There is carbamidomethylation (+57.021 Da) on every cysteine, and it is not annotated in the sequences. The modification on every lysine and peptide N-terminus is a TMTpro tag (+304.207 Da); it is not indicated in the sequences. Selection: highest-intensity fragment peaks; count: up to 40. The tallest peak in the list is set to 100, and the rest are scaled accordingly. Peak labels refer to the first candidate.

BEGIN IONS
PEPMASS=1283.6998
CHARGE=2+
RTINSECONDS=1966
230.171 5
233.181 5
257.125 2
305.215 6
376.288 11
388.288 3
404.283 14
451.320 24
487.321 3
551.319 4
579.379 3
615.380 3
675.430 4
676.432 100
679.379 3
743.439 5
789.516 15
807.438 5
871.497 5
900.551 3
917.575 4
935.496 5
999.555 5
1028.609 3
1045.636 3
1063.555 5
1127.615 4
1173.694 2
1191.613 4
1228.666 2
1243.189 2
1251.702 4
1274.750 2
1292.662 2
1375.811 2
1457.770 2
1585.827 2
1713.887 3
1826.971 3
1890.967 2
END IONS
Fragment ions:
int QQ 257.125
whole tag 305.215
a_1 376.288
b_1 404.283
y_1 451.320
b_2-64 487.321
b_2 551.319
y_2 579.379
b_3-64 615.380
y_3 676.432
b_3 679.379
b_4-64 743.439
y_4 789.516
b_4 807.438
b_5-64 871.497
y_5-17 900.551
y_5 917.575
b_5 935.496
b_6-64 999.555
y_6-17 1028.609
y_6 1045.636
b_6 1063.555
b_7-64 1127.615
y_7 1173.694
b_7 1191.613
b_8-64 1228.666
precursor-64^2 1251.702
y_8 1274.750
b_8 1292.662
b_10-64 1457.770
b_11-64 1585.827
b_12-64 1713.887
b_13-64 1826.971
b_13 1890.967
Call: VM(+15.99)QQQQQTTQQQLPQK - near certain
Calculated monoisotopic mass: 2565.3830 Da
Precursor error: +0.8 ppm
Bond coverage: 15 of 15
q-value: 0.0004
Protein's organism: Homo sapiens
Stretches of unproven order: none

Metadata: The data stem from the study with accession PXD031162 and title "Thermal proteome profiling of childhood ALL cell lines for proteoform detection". The sample was sourced from Homo sapiens. Conditions of this sample: material: cells; health: childhood B cell precursor acute lymphoblastic leukemia; extract: soluble protein after heat treatment; fraction: 56. Digestion was done with trypsin. Spectra were recorded on Q Exactive HF using HCD fragmentation.